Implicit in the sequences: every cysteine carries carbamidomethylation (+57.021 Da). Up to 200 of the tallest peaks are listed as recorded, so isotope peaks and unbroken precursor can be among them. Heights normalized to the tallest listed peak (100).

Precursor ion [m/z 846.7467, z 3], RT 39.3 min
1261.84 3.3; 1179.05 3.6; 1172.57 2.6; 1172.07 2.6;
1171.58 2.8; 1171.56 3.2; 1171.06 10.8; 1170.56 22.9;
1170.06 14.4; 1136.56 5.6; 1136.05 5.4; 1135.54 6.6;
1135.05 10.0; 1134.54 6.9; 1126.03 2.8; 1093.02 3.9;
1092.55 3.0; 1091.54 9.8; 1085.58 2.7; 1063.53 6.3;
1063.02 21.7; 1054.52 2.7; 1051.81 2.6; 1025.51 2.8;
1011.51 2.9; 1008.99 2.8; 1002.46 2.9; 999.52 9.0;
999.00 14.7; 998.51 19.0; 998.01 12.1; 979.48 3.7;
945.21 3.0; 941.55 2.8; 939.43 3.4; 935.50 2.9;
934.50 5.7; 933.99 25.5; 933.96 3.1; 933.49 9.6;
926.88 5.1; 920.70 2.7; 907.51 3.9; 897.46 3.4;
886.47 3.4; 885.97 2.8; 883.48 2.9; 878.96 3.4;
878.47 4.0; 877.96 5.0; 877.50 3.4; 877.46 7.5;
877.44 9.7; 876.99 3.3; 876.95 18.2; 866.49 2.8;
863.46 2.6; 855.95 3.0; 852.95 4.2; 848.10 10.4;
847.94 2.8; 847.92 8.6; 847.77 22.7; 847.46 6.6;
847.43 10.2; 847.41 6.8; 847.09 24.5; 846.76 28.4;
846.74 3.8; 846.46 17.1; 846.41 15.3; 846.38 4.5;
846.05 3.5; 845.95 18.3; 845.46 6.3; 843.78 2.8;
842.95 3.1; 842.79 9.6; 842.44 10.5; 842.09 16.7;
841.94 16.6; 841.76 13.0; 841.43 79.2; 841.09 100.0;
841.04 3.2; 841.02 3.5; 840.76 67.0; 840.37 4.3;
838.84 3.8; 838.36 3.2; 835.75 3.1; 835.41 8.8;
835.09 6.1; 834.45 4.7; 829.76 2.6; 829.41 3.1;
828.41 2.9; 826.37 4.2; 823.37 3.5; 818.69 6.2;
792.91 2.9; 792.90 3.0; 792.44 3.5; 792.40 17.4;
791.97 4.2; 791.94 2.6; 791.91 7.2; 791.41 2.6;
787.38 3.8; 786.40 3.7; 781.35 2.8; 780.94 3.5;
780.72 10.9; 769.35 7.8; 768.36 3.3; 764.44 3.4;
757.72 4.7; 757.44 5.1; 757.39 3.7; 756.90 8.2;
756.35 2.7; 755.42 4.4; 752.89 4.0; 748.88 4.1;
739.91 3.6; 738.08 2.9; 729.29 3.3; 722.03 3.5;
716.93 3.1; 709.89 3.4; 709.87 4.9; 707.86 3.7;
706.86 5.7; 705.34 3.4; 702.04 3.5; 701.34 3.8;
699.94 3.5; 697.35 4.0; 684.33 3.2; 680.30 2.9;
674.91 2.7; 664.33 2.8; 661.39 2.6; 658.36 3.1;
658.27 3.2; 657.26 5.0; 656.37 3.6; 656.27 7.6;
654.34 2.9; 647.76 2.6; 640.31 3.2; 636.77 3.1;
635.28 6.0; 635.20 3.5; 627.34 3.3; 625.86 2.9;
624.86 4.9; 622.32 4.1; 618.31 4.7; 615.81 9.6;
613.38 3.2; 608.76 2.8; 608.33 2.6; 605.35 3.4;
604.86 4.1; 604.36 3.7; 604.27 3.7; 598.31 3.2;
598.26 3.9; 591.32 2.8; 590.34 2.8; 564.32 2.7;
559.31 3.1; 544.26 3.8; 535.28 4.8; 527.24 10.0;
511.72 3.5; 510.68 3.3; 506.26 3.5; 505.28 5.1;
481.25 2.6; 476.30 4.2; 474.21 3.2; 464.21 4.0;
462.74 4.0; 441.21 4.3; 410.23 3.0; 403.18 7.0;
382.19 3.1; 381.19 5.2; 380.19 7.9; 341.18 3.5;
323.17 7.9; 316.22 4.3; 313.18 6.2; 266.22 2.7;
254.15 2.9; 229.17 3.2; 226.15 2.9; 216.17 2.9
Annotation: y2+ (313.18), b6-NH3+ (527.24), b6+ (544.26), y22+++ (780.72), b8+ (786.40), precursor-H2O+++ (841.09), y15++ (841.43), y16++ (876.95), y17++ (933.99), y18++ (998.51), y19++ (1063.02), y20++ (1091.54), y21++ (1135.05), y22++ (1170.56)
Proposed sequence: QAASGEELAVAVAERVQEKDSGFF [0.99]
Molecular formula: C110H172N30O39 | Precursor mass error: -8.5 ppm | Protein match: Retinaldehyde-binding protein 1 (RLBP1, P12271) | Taxon: Homo sapiens | Specificity: one end was not made by the enzyme | Residues the ladder does not order: Q1-A2, V10-G22

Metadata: The sample under study is from Homo sapiens. The sample: material: neural retina; clinical group: healthy (no visual impairment). Enzyme used for proteolysis: chymotrypsin. The measurements were made on timsTOF Pro 2. The fragment scans are low resolution (about ±0.5 m/z).